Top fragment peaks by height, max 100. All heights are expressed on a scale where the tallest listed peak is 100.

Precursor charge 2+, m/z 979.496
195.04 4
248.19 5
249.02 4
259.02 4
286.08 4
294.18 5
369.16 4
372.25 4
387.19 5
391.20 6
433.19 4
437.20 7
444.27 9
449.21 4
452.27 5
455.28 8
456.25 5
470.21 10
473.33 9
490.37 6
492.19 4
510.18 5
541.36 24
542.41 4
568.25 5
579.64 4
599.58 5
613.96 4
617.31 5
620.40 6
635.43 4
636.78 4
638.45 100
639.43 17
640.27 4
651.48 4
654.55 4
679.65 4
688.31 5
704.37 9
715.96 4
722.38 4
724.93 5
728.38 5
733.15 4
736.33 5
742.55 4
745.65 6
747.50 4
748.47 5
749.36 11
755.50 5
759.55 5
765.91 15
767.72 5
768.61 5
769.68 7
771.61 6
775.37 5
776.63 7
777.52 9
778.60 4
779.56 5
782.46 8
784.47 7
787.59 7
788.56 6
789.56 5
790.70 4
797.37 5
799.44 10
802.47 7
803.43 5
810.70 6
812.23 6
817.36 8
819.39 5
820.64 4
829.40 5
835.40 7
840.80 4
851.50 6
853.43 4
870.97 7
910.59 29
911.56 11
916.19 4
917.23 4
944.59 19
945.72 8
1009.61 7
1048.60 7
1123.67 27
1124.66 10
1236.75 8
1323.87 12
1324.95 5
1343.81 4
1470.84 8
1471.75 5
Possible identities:
* ADVTTM[Oxidation]SINVGSQPPPVTK: 99%
PTMs: oxidation on M6; Elemental formula: C83H140N22O30S; Calculated mass: 1956.9826 Da; Intensity explained: 48%; Species: Ruminiclostridium cellulolyticum; Observed mass: 1956.977 Da; Order not fixed by the main ion series: A1-T4, S12-Q13, P16-V17, T18-K19
Annotated peaks:
y2 248.19
b4-18 369.16
b4 387.19
y4 444.27
b5-18 470.21
y5 541.36
y5 13C 542.41
b6-18 617.31
y6-18 620.40
b6 635.43
y6 638.45
y6 13C 639.43
b7-18 704.37
b7 722.38
y7-18 748.47
y15-18(2+) 777.52
b8-18 817.36
b8 835.40
y8 853.43
y9 910.59
y9 13C 911.56
y10 1009.61
b10 1048.60
y11 1123.67
y11 13C 1124.66
y12 1236.75
y13 1323.87
y13 13C 1324.95
y14 1470.84
y14 13C 1471.75

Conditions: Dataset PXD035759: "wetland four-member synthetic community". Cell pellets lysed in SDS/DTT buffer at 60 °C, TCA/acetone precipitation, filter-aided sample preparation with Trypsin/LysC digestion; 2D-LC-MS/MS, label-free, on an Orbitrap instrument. Experimental condition: organism: Ruminiclostridium cellulolyticum + Desulfovibrio vulgaris + Methanospirillum hungatei + Methanosaeta concilii; strain: H10 + Hildenborough + JF-1 + GP6; material: cells (quad-culture cell pellet); medium: modified VM medium with 10 g/L cellulose. Digestion was done with trypsin. Setup: LTQ Orbitrap Elite, HCD. MS2 resolution: low (0.5 m/z tolerance).